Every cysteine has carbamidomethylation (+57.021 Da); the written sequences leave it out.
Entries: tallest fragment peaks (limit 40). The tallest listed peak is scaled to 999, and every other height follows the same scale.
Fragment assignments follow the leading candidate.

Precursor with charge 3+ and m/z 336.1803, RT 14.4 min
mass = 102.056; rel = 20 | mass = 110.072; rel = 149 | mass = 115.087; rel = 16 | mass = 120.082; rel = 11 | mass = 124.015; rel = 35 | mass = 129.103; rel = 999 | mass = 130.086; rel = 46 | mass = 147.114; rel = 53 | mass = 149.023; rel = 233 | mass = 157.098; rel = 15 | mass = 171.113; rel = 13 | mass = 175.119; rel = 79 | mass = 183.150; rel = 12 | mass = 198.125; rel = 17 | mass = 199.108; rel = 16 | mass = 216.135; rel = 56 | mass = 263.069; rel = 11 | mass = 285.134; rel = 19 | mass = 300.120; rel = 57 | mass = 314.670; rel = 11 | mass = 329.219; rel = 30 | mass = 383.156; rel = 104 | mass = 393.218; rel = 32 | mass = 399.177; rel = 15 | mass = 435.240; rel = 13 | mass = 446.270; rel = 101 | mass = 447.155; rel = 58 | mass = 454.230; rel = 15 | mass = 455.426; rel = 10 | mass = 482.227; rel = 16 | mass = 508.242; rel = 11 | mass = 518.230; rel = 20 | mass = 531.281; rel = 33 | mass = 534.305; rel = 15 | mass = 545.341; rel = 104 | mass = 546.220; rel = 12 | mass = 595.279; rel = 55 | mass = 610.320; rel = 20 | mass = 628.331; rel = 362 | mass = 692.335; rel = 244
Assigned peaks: {"147.114": "y1+", "393.218": "y3+", "508.242": "y4+", "595.279": "y5+", "692.335": "y6+", "454.230": "y8++", "129.103": "y1-H2O+", "130.086": "y1-NH3+", "329.219": "y3-CH4SO+", "531.281": "y5-CH4SO+", "628.331": "y6-CH4SO+"}
First choice: VSKPSDM[+15.9949]VK
Confidence: fairly confident, 90%
PTMs: oxidation on M7; Chemical formula: C42H75N11O15S; Theoretical neutral mass: 1005.5165 Da; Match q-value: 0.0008; Neutral mass: 1005.519 Da

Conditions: Recorded for this sample: material: cell pellet. Protease used: trypsin. MS instrument: Q Exactive.